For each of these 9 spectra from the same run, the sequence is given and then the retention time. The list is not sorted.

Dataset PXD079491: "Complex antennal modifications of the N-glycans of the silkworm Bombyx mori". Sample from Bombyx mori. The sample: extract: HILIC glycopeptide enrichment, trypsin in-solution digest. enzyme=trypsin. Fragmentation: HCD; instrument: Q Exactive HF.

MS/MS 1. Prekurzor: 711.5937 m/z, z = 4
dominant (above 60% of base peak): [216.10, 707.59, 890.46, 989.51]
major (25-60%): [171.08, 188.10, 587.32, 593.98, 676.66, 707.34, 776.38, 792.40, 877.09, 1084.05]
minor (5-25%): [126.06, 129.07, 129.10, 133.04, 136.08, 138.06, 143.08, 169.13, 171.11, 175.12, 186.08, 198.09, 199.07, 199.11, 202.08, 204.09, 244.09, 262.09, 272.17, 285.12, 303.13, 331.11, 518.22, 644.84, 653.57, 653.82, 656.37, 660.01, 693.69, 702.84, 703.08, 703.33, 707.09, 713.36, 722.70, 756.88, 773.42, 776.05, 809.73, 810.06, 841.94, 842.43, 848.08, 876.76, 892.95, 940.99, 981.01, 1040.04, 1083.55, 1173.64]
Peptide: NTSNTC[+57.0215]STPTPVASHDTPYRPPSSLR
Match confidence: 0.99
Competing matches: n/a
Fragment ions: {"890.46": "y16++", "989.51": "y18++", "216.10": "b2+", "707.59": "p-NH3++++ M+1", "707.34": "p-NH3++++", "593.98": "y16+++", "792.40": "y14++", "188.10": "a2+", "877.09": "y24+++ M+1", "587.32": "y10++", "776.38": "y21+++ M+1", "1084.05": "y20++ M+1", "660.01": "y18+++", "756.88": "y13++", "707.09": "p-H2O++++", "713.36": "y12++", "171.11": "VA internal", "175.12": "y1+", "810.06": "y22+++ M+1", "1083.55": "y20++", "876.76": "y24+++", "842.43": "y15++ M+1", "199.11": "TP internal", "776.05": "y21+++", "199.07": "b2-NH3+", "136.08": "imm. Y", "841.94": "y15++", "981.01": "y18-NH3++", "940.99": "y17++", "285.12": "b3-H2O+", "303.13": "b3+", "1040.04": "y19++", "656.37": "y6+", "133.04": "imm. C(cam)", "809.73": "y22+++", "644.84": "y11++", "722.70": "y20+++", "693.69": "y19+++", "198.09": "b2-H2O+", "202.08": "SN internal", "1173.64": "y10+", "262.09": "TC[+57.0215] internal", "518.22": "b5+"}
Retention time: 73.6 min

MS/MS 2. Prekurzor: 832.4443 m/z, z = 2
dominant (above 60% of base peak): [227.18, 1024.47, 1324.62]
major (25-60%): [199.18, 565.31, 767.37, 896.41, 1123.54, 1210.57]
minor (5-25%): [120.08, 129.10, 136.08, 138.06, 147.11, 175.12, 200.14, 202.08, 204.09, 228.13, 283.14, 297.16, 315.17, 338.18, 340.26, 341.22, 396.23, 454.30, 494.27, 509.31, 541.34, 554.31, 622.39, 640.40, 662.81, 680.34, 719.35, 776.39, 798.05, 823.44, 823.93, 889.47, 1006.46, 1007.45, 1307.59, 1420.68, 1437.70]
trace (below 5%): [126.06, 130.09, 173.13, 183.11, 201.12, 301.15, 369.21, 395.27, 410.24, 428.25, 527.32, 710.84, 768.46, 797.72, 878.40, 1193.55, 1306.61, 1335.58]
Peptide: LLINSVQESDAGVYR
Match confidence: 0.99
Competing matches: n/a
Fragment ions: {"1024.47": "y9+", "1324.62": "y12+", "227.18": "b2+", "199.18": "a2+", "1210.57": "y11+", "896.41": "y8+", "1123.54": "y10+", "767.37": "y7+", "565.31": "y5+", "1437.70": "y13+", "1007.45": "y9-NH3+", "719.35": "y13++", "175.12": "y1+", "823.93": "p-NH3++", "338.18": "y2+", "136.08": "imm. Y", "228.13": "IN internal", "1307.59": "y12-NH3+", "315.17": "INS internal", "494.27": "y4+", "1006.46": "y9-H2O+", "680.34": "y6+", "297.16": "INS-H2O internal", "340.26": "b3+", "823.44": "p-H2O++", "202.08": "NS internal", "622.39": "b6-H2O+", "640.40": "b6+", "454.30": "b4+", "341.22": "LIN internal", "541.34": "b5+", "283.14": "NSV-H2O internal", "662.81": "y12++", "200.14": "IN-CO internal", "1420.68": "y13-NH3+", "301.15": "NSV internal", "428.25": "LINS internal", "1306.61": "y12-H2O+", "878.40": "y8-H2O+", "710.84": "y13-NH3++", "768.46": "b7+", "1193.55": "y11-NH3+"}
Retention time: 111.6 min

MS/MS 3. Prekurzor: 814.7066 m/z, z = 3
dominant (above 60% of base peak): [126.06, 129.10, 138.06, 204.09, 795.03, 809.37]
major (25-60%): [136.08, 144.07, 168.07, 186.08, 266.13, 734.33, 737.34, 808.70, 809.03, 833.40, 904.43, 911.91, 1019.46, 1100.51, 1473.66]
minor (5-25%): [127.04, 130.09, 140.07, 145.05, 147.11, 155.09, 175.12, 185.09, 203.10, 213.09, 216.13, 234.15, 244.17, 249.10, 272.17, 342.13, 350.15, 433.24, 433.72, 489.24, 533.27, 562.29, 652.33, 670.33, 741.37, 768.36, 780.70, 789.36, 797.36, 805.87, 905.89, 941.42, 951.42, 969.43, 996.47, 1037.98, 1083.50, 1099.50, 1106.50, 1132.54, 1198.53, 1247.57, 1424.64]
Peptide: ETSSSKPDHPEDIDYAHEQTR
Match confidence: 0.99
Competing matches: n/a
Fragment ions: {"809.37": "p-NH3+++ M+1", "809.03": "p-NH3+++", "911.91": "y15++", "737.34": "y12++", "1019.46": "y8+", "136.08": "imm. Y", "808.70": "p-H2O+++", "904.43": "y7+", "1473.66": "y12+", "670.33": "y5+", "175.12": "y1+", "805.87": "y13++", "969.43": "b9+", "741.37": "y6+", "951.42": "b9-H2O+", "1106.50": "y19++", "1247.57": "y10+", "213.09": "b2-H2O+", "1132.54": "y9+", "533.27": "y4+", "203.10": "a2+", "342.13": "PED internal", "797.36": "y13-NH3++", "350.15": "PDH internal"}
Retention time: 45.5 min

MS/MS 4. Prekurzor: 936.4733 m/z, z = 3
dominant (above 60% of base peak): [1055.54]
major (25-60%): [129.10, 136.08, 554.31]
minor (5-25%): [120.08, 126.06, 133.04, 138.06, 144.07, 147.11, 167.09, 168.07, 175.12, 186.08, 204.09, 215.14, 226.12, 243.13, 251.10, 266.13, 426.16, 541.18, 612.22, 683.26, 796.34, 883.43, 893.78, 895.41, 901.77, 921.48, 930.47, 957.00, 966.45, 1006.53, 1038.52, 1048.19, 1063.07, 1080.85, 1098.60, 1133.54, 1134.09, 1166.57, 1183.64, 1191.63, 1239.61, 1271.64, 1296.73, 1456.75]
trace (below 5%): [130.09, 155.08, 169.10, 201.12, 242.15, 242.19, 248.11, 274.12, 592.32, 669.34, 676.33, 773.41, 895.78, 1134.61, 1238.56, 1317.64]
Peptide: AGHC[+57.0215]DAAIVAGTNLC[+57.0215]LKPANSLNFHR
Match confidence: 0.99
Competing matches: n/a
Fragment ions: {"1055.54": "y9+", "683.26": "b7+", "796.34": "b8+", "266.13": "b3+", "175.12": "y1+", "1183.64": "y10+", "895.41": "b9+", "1006.53": "y18++", "1271.64": "y23++", "893.78": "y24+++", "957.00": "y17++", "612.22": "b6+", "1191.63": "y22++", "120.08": "imm. F", "1456.75": "y12+", "1063.07": "y19++", "1098.60": "y20++", "966.45": "b10+", "1296.73": "y11+", "921.48": "y16++", "541.18": "b5+", "930.47": "p-H2O+++", "1038.52": "y9-NH3+", "133.04": "imm. C(cam)", "1239.61": "b24-H2O++", "426.16": "b4+", "1166.57": "b23-NH3++", "773.41": "y6+", "676.33": "b14++", "201.12": "SL internal", "1238.56": "b13+", "274.12": "LC[+57.0215] internal", "242.19": "LK internal", "592.32": "y10++", "248.11": "b3-H2O+", "169.10": "PA internal"}
Retention time: 116.0 min

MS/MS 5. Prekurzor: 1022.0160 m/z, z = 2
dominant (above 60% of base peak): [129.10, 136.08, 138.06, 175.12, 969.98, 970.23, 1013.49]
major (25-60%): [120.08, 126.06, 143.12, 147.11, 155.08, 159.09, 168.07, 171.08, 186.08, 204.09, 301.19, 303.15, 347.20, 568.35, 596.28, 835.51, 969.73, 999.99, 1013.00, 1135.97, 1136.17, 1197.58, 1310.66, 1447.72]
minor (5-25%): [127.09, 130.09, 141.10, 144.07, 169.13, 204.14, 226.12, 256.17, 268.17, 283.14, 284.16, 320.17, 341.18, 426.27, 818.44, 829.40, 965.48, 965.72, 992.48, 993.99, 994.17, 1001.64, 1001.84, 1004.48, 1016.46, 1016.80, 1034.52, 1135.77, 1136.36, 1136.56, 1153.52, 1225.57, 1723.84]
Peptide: YRFEHLYSEITQEATR
Match confidence: 0.99
Competing matches: n/a
Fragment ions: {"1013.49": "p-NH3++", "136.08": "imm. Y", "175.12": "y1+", "1197.58": "y10+", "120.08": "imm. F", "1447.72": "y12+", "596.28": "b4+", "1310.66": "y11+", "1013.00": "p-H2O++", "303.15": "b2-NH3+", "347.20": "y3+", "818.44": "y7+", "1225.57": "b9+", "1034.52": "y9+", "829.40": "b6-NH3+", "320.17": "b2+", "1723.84": "y14+"}
Retention time: 130.0 min

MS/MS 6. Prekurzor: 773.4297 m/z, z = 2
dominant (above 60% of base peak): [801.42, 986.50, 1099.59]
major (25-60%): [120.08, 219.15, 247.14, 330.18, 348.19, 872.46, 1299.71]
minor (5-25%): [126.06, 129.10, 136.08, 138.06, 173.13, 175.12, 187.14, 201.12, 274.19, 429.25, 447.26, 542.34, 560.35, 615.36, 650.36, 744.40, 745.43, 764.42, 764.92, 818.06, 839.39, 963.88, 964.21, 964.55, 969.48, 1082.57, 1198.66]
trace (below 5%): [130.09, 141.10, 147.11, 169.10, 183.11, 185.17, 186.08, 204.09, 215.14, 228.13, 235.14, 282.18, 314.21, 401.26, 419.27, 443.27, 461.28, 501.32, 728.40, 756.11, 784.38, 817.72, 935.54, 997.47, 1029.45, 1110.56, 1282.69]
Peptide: FVTVLNAGENNIVR
Match confidence: 0.99
Competing matches: n/a
Fragment ions: {"986.50": "y9+", "1099.59": "y10+", "801.42": "y7+", "120.08": "imm. F", "872.46": "y8+", "219.15": "a2+", "1299.71": "y12+", "330.18": "b3-H2O+", "247.14": "b2+", "348.19": "b3+", "175.12": "y1+", "173.13": "VT-CO internal", "429.25": "b4-H2O+", "1198.66": "y11+", "201.12": "VT internal", "615.36": "y5+", "969.48": "y9-NH3+", "764.92": "p-NH3++", "650.36": "y12++", "447.26": "b4+", "745.43": "b7+", "1082.57": "y10-NH3+", "274.19": "y2+", "744.40": "y6+", "560.35": "b5+", "764.42": "p-H2O++", "542.34": "b5-H2O+", "183.11": "VT-H2O internal", "314.21": "TVL internal", "228.13": "LN internal", "419.27": "a4+", "1282.69": "y12-NH3+", "728.40": "b7-NH3+", "501.32": "y4+"}
Retention time: 123.2 min

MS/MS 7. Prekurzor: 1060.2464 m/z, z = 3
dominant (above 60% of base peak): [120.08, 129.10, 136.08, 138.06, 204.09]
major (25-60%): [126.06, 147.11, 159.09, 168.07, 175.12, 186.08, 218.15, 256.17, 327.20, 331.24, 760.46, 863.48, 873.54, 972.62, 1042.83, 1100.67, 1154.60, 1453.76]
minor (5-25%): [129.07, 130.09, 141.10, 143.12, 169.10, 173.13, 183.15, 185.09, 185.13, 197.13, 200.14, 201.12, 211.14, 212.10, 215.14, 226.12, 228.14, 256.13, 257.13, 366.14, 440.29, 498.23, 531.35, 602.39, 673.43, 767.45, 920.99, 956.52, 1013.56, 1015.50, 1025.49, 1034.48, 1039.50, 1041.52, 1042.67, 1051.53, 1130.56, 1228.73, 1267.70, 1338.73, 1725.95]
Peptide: AALAIQQAC[+57.0215]NLLADPASNQQQVLSAATVIAK
Match confidence: 0.99
Competing matches: n/a
Fragment ions: {"129.10": "y1-H2O+", "873.54": "y9+", "1154.60": "b11+", "863.48": "y17++", "147.11": "y1+", "327.20": "b4+", "760.46": "y8+", "331.24": "y3+", "218.15": "y2+", "972.62": "y10+", "256.17": "b3+", "1453.76": "b14+", "1100.67": "y11+", "1338.73": "b13+", "130.09": "y1-NH3+", "169.10": "PA internal", "141.10": "PA-CO internal", "201.12": "y2-NH3+", "920.99": "y18++", "1267.70": "b12+", "1228.73": "y12+", "1041.52": "b10+", "440.29": "b5+", "200.14": "y2-H2O+", "228.14": "NL internal", "673.43": "y7+", "602.39": "y6+", "767.45": "b8+", "956.52": "y19++", "531.35": "y5+", "1725.95": "y17+", "498.23": "PASNQ internal", "185.13": "AL internal", "257.13": "QQ internal", "256.13": "PAS internal"}
Retention time: 174.6 min

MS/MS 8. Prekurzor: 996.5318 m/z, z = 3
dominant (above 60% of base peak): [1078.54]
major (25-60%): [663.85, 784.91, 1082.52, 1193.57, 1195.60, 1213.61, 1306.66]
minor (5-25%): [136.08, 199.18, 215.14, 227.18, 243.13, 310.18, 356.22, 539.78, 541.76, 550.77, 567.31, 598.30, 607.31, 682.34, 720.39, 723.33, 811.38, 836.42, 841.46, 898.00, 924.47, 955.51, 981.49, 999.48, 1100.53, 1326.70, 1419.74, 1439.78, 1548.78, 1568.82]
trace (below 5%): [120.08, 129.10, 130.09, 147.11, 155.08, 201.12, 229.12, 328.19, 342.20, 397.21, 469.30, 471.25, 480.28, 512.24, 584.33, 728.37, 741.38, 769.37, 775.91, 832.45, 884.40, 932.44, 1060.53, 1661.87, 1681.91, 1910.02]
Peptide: IEVHEDIYTIILELIDPGIEDSGLYK
Match confidence: 0.99
Competing matches: n/a
Fragment ions: {"1078.54": "y10+", "1193.57": "y11+", "784.91": "b13++", "1195.60": "b10-H2O+", "1306.66": "y12+", "1082.52": "b9-H2O+", "663.85": "b11++", "1213.61": "b10+", "598.30": "b10-H2O++", "1326.70": "b11+", "1100.53": "b9+", "841.46": "b14++", "539.78": "y10++", "607.31": "b10++", "720.39": "b12++", "243.13": "b2+", "541.76": "b9-H2O++", "836.42": "b7+", "136.08": "imm. Y", "981.49": "y9+", "999.48": "b8+", "811.38": "y7+", "356.22": "ILE internal", "567.31": "y5+", "550.77": "b9++", "227.18": "II internal", "1419.74": "y13+", "898.00": "b15++", "199.18": "II-CO internal", "1568.82": "b13+", "682.34": "y6+", "310.18": "y2+", "955.51": "b16++", "723.33": "b6+", "215.14": "a2+", "1548.78": "y14+", "924.47": "y8+", "1439.78": "b12+", "147.11": "y1+", "512.24": "PGIED internal", "775.91": "b13-H2O++", "1060.53": "y10-H2O+", "397.21": "PGIE internal", "480.28": "y4+", "229.12": "EV internal", "342.20": "b3+", "129.10": "y1-H2O+", "1910.02": "b16+", "155.08": "PG internal", "832.45": "b14-H2O++", "1661.87": "y15+", "469.30": "IILE internal", "1681.91": "b14+", "201.12": "EV-CO internal", "130.09": "y1-NH3+", "471.25": "ELID internal"}
Retention time: 219.9 min

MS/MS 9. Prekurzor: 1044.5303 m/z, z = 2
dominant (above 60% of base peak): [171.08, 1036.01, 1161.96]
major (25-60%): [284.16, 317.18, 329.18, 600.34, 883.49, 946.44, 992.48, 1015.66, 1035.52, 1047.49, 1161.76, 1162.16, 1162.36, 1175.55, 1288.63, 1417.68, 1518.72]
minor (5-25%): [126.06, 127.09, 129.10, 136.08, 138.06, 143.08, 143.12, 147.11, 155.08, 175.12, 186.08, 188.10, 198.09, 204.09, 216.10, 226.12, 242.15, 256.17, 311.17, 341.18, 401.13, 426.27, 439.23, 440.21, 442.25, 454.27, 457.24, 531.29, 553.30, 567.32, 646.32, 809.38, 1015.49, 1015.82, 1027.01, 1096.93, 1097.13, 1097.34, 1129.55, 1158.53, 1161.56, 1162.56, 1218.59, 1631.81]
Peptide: QSLQLTEIQTHYDEVQR
Match confidence: 0.99
Competing matches: n/a
Fragment ions: {"1036.01": "p-NH3++", "1518.72": "y12+", "1175.55": "y9+", "1035.52": "p-H2O++", "1047.49": "y8+", "1288.63": "y10+", "946.44": "y7+", "1417.68": "y11+", "329.18": "b3+", "1631.81": "y13+", "531.29": "y4+", "188.10": "a2+", "809.38": "y6+", "175.12": "y1+", "440.21": "b4-NH3+", "242.15": "LQ internal", "216.10": "b2+", "311.17": "b3-H2O+", "646.32": "y5+", "1158.53": "y9-NH3+", "439.23": "b4-H2O+", "457.24": "b4+", "136.08": "imm. Y", "553.30": "b5-NH3+", "198.09": "b2-H2O+"}
Retention time: 110.2 min